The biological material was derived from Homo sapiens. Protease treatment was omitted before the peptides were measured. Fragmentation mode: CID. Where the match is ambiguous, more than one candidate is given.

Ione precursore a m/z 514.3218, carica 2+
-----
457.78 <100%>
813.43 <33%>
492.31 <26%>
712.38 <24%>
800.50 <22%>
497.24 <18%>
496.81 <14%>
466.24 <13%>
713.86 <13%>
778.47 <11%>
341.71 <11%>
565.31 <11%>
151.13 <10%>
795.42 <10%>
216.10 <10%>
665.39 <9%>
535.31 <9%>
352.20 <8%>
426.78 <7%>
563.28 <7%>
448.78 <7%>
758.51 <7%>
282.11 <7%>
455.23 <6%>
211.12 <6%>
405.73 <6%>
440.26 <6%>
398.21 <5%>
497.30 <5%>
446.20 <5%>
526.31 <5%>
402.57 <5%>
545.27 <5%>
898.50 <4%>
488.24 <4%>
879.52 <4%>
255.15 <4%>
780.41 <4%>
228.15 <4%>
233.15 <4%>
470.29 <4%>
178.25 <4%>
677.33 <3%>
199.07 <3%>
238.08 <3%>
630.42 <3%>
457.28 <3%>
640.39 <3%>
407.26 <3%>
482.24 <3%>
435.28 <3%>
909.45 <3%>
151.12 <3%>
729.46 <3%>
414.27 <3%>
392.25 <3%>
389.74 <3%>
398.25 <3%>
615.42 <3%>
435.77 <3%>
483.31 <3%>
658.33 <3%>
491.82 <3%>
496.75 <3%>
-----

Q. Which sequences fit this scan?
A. ARANLRLTL
Confidence: very high

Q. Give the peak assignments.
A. y(7) = 800.50, b(7)-17 = 778.47, b(6)^2 = 341.71, b(6)-17 = 665.39, b(8)^2 = 448.78, b(2)-17 = 211.12, b(8)-17^2 = 440.26, b(5) = 526.31, b(8)-17 = 879.52, b(5)-17^2 = 255.15, b(2) = 228.15, y(2) = 233.15, y(8)-17^2 = 470.29, y(6) = 729.46, b(7)-17^2 = 389.74, b(7)^2 = 398.25, y(5) = 615.42
Apparently also in the isolation window: SQTFVNPHV/2 at m/z 514.76, with b(2) = 216.10, y(3) = 352.20, y(4) = 466.24, b(5) = 563.28, y(5) = 565.31, b(6) = 677.33, y(6) = 712.38, y(7) = 813.43